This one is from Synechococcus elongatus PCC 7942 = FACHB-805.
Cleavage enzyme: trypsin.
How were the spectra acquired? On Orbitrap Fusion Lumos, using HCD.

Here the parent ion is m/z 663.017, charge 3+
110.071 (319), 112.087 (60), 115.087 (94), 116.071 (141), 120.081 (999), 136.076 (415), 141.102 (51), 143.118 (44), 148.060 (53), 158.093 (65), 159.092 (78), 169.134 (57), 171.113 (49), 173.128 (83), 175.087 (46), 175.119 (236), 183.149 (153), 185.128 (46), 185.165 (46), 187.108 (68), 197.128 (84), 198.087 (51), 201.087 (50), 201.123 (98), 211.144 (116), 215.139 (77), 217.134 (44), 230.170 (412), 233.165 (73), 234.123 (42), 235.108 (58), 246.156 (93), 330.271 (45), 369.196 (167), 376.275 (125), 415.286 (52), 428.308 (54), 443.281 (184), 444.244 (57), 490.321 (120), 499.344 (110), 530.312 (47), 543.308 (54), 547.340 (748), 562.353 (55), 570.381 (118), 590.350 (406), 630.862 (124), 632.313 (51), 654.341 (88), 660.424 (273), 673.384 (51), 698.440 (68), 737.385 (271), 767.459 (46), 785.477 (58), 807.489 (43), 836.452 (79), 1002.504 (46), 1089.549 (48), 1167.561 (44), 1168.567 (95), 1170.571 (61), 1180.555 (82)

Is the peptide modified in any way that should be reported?
Yes. Reportable: a TMT 6/10/11-plex tag on the N-terminus, oxidation on M5 and a TMT 6/10/11-plex tag on K14.

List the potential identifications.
{"[TMT6plex]-GGVFM[Oxidation]VDDNFIGNK[TMT6plex]": "99%"}

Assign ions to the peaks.
immonium F 120.081
y3 547.340
whole tag 230.170
b4 590.350
y4 660.424
b5 737.385
b3 443.281
y1 376.275
y2 490.321
b9 1180.555
b6 836.452
a4 562.353
a3 415.286
b5-CH4SO 673.384
internal-IG 171.113
y3-NH3 530.312
b8-CH4SO 1002.504
internal-IG-CO 143.118
y5 807.489

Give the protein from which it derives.
Elongator protein 3/MiaB/NifB (Synpcc7942_1621, Q31MR8), residues 217 to 230.

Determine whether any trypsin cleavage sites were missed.
No, none.

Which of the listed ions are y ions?
y1, y2, y3, y4 and y5.